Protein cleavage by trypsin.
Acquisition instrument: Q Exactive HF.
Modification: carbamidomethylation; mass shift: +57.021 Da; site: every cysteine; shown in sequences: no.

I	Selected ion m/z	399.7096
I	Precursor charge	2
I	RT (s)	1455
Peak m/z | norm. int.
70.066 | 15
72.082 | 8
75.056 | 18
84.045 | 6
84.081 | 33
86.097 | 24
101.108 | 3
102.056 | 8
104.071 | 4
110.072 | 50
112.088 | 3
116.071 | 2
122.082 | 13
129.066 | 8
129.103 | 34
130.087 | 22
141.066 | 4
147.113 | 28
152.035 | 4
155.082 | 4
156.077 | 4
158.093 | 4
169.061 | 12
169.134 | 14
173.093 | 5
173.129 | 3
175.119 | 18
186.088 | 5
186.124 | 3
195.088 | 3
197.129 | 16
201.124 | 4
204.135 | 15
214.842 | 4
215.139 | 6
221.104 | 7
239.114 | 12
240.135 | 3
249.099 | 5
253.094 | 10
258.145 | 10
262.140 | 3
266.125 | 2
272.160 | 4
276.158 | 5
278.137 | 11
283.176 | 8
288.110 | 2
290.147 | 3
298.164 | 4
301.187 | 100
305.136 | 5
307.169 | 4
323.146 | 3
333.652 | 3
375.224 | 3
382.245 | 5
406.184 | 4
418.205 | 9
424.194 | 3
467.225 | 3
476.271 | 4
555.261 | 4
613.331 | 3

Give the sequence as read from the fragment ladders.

A precursor at m/z 399.7096 with charge 2+ means a neutral mass of 797.405 Da.

y ladder as read from the C-terminus, with water plus a proton (19.018) as the base:
y1 147.113: +128.095 = K
y2 276.158: +129.045 = E
y3 375.224: +99.066 = V
y4 476.271: +101.047 = T
y5 613.331: +137.060 = H
Last y ion to whole peptide (MH+): 185.08 = a gap, perhaps A + N, or G + Q

b ladder from the N-terminus, baseline proton = 1.007:
b2 186.088: +185.081 = a gap, perhaps A + N, or G + Q
b3 323.146: +137.058 = H
b4 424.194: +101.048 = T
MH+ less water exceeds the last b ion by 356.21, corresponding to a gap (residues unknown)

The steps fix [185.081]HTVEK, where a mass stands for residues that they leave open.

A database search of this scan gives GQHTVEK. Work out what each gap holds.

GQ accounts for the 185.081 gap (calc. 185.080).
Total: 797.403 Da calculated, 797.405 Da from the precursor.

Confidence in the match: high
Peak identities: 147.11 y1, 276.16 y2, 375.22 y3, 476.27 y4, 613.33 y5, 307.17 y5++, 186.09 b2, 323.15 b3, 424.19 b4, 129.10 y1-H2O, 130.09 y1-NH3, 258.15 y2-H2O, 298.16 y5-H2O++, 169.06 b2-NH3, 305.14 b3-H2O, 406.18 b4-H2O, 158.09 a2, 467.23 internal HTVE, 72.08 V immonium, 84.05 E-H2O immonium, 84.08 K-NH3 immonium, 101.11 K immonium, 102.06 E immonium, 110.07 H immonium